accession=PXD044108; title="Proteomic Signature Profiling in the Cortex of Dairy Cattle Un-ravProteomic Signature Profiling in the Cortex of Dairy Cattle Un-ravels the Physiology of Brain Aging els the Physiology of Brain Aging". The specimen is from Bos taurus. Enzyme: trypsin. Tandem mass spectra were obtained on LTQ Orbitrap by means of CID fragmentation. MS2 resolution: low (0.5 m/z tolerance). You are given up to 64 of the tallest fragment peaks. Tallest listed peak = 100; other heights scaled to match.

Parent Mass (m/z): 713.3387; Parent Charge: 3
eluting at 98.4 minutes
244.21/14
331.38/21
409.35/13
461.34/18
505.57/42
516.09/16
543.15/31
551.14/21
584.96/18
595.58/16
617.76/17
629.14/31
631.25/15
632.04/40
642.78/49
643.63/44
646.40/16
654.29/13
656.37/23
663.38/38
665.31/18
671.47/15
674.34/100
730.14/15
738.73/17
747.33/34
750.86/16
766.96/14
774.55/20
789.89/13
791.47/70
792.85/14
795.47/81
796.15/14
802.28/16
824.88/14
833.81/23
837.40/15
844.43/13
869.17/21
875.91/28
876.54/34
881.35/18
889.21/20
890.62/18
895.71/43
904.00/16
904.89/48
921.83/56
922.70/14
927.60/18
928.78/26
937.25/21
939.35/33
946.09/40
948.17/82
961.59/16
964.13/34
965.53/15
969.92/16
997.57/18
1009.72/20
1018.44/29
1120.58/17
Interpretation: SC[Carbamidomethyl]LKEEEPFNIQNSMSPK
Confidence: 0.99
PTMs: carbamidomethylation on C2
Calculated mass: 2136.9820 Da
Intensity explained: 42%
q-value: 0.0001
From protein: Chondroitin sulfate proteoglycan 5 (CSPG5, Q0VCM1)
Protein positions: 506-523
Organism: Bos taurus
Observed mass: 2136.994 Da
Labelled peaks:
244.21  y(2)
331.38  y(3)
461.34  a(4)
617.76  b(10) 2+
632.04  y(11) 2+
646.40  y(6)-NH3
663.38  y(6)
674.34  b(11) 2+
738.73  b(12) 2+
747.33  b(6)
791.47  y(7)
795.47  b(13) 2+
876.54  b(7)
904.89  b(15) 2+
946.09  y(16) 2+
948.17  b(16) 2+
1018.44  y(9)
1120.58  b(9)